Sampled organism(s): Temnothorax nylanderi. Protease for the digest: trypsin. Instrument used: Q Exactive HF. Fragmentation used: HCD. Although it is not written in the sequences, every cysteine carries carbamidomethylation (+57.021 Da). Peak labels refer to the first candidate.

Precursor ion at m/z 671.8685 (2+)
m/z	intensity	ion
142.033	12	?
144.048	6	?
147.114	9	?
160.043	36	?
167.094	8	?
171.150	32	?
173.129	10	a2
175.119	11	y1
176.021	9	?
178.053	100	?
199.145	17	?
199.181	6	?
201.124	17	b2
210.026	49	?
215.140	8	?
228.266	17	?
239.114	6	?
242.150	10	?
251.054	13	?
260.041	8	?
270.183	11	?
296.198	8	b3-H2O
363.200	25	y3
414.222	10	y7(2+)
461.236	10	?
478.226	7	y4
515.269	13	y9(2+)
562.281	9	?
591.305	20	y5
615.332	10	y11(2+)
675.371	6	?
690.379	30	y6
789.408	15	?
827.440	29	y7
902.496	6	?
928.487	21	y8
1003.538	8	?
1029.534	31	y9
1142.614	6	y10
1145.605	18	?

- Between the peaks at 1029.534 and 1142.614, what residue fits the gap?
  Here the gap is 113.080, a match for leucine or isoleucine (L/I) with its residue mass of 113.084.

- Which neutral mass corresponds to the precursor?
  Computed: 1341.722 Da. Method: (m/z − 1.00728) × 2.

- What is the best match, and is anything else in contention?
  1. LSITTHVLDTSR	near certain, 99%

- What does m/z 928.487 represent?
  m/z 928.487 corresponds to y8, i.e. the last 8 residues (THVLDTSR), charge 1+.

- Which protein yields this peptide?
  hydroxyisourate hydrolase (LOC112464211, A0A6J1QW26, Temnothorax curvispinosus), residues 328 to 339 (shared; other genes: 1).

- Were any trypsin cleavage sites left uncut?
  Count: 0.

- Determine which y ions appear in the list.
  y1, y3, y4, y5, y6, y7, y8, y9, y10 and y11.